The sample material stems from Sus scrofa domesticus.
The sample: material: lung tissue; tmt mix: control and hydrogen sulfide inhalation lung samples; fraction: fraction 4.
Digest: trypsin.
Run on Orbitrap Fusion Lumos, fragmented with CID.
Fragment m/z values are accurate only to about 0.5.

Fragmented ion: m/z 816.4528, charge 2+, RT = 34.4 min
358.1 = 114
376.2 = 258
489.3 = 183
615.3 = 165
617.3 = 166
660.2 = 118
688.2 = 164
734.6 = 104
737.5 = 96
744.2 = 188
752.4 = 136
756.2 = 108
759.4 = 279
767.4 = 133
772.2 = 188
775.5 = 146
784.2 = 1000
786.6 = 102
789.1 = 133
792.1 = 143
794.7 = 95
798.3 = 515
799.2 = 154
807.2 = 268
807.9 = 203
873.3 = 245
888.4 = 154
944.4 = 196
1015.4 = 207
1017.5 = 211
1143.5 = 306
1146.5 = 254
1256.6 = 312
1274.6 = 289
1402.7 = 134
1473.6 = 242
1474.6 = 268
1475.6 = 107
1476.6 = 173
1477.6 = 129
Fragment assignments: 376.2 -> y1, 489.3 -> y2, 617.3 -> y3, 688.2 -> y4, 759.4 -> y5, 888.4 -> y6, 1017.5 -> y7, 1146.5 -> y8, 1274.6 -> y9, 358.1 -> b1, 615.3 -> b3, 744.2 -> b4, 873.3 -> b5, 944.4 -> b6, 1015.4 -> b7, 1143.5 -> b8, 1256.6 -> b9, 807.2 -> precursor-H2O++
Ranked matches: {"[+229.1629]-QQEEEAAQLK[+229.1629]": 0.99}
Modified residues: a TMT 6/10/11-plex tag on the N-terminus and a TMT 6/10/11-plex tag on K10
Mass error: -1.3 ppm
Share of listed intensity explained: 47%
Bond coverage: 9 of 9
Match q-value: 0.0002
Precursor neutral mass: 1630.891 Da
Stretches of unproven order: none